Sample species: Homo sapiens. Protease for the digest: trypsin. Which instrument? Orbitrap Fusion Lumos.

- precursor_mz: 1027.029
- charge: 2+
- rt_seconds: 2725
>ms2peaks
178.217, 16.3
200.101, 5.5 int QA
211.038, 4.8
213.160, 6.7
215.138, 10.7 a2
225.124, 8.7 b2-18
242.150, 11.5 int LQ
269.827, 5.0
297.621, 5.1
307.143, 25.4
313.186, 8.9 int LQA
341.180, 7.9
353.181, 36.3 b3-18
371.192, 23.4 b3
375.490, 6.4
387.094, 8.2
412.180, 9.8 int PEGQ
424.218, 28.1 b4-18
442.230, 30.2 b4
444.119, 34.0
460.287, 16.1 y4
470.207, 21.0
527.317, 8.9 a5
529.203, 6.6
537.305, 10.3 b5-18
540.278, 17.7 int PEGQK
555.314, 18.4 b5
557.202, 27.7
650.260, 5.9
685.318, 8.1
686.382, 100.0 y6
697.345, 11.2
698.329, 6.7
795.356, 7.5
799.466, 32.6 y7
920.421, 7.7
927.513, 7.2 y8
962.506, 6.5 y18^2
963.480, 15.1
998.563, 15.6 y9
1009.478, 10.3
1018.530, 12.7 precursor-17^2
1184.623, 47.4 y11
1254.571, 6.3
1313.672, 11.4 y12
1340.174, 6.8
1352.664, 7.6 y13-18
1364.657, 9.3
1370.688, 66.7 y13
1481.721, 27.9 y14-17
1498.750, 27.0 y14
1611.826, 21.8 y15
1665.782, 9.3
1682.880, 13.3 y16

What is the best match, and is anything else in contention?
1. ELQALQGEGEAQLPEGQKK, probability 99%

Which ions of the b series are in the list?
b3, b4 and b5.

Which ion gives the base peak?
Identity of m/z 686.382: y6 - the last 6 residues (PEGQKK), charge 1+.

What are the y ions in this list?
y4, y6, y7, y8, y9, y11, y12, y13, y14, y15, y16 and y18.